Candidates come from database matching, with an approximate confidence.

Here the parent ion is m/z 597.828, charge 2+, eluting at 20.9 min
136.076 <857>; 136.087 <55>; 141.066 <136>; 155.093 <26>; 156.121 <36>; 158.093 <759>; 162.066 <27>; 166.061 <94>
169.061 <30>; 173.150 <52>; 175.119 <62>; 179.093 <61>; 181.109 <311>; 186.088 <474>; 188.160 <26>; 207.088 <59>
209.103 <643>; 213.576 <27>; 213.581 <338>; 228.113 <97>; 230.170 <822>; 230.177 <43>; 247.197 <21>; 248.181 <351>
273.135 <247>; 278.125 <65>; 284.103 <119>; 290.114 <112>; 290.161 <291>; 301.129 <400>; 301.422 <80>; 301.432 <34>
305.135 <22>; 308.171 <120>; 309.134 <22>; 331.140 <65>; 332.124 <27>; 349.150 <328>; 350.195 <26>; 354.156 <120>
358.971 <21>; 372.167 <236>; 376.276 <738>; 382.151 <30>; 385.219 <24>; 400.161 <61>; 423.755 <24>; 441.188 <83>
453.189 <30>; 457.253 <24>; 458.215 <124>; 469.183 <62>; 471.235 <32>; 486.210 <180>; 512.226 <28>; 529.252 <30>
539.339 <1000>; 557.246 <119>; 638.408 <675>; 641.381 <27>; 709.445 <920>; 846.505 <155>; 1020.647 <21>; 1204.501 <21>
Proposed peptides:
1. NAYHAVYK(+229.16) | 99%
Modifications: a TMT 6/10/11-plex tag on K8; Chemical formula: C53[13C]4H84N13[15N]O14; Calculated monoisotopic mass: 1193.6396 Da; Bonds covered: 6 of 7; Protein match: Nck-associated protein 1 (Nckap1, P28660); Protein's organism: Mus musculus; Measured neutral mass: 1193.641 Da; Order not shown by the fragments: N1-A2
Peak identities: y1+ at 376.276, y2+ at 539.339, y3+ at 638.408, y4+ at 709.445, y5+ at 846.505, y5++ at 423.755, b2+ at 186.088, b3+ at 349.150, b4+ at 486.210, b5+ at 557.246, b2-NH3+ at 169.061, b3-H2O+ at 331.140, b3-NH3+ at 332.124, b4-NH3+ at 469.183, a2+ at 158.093, a4+ at 458.215, a5+ at 529.252, internal HA-CO at 181.109, internal HA at 209.103, internal YH-CO at 273.135, internal YH at 301.129, internal HAV at 308.171, internal AYH at 372.167, internal YHAV at 471.235, Imm-Y at 136.076, whole tag at 230.170

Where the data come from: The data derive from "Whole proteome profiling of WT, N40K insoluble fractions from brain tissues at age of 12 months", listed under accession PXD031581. Species: Mus musculus. Sample details: run type: fraction series; material: hippocampus; time: 12 months of age; extract: RIPA-insoluble fraction (8 M urea, 2% SDS); tmt mix: wild type and N40K transgenic; fraction: 35. Proteins were cut into peptides with trypsin. Instrument = Q Exactive HF; fragmentation = HCD.